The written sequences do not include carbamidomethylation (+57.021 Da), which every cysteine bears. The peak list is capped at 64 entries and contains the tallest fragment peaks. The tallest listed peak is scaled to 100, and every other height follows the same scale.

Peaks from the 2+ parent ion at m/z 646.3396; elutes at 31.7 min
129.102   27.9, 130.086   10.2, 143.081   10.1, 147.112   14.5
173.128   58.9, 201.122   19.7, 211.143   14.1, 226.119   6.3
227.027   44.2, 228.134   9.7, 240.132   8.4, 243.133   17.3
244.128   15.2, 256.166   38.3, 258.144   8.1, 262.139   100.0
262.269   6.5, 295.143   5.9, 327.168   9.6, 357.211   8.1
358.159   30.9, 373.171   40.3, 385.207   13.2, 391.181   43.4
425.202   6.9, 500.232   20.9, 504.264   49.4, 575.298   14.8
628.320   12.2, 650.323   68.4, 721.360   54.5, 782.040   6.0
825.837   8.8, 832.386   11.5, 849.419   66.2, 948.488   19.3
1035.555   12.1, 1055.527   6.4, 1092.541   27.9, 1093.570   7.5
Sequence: KEDVTSKLEDK (prob. 0.55); KEDVTSKLDEK (prob. 0.20); none of these (prob. 0.25)
The peaks leave doubt about the order of one residue pair.
Neutral mass: 1290.665 Da
Identified fragments, taking the likeliest candidate:
129.102  y1-H2O
130.086  y1-NH3
147.112  y1
240.132  b2-H2O
244.128  y2-H2O
258.144  b2
262.139  y2
358.159  internal LED
373.171  b3
391.181  y3
504.264  y4

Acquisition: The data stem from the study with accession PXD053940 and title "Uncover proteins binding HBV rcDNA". Source species: Homo sapiens. Sample details: strain: HepG2-NTCP-K7; material: cell extract; time: 5 min; extract: streptavidin bead pull-down, urea elution. Protease used: trypsin. The instrument in this experiment was Orbitrap Exploris 480; ions were fragmented by HCD.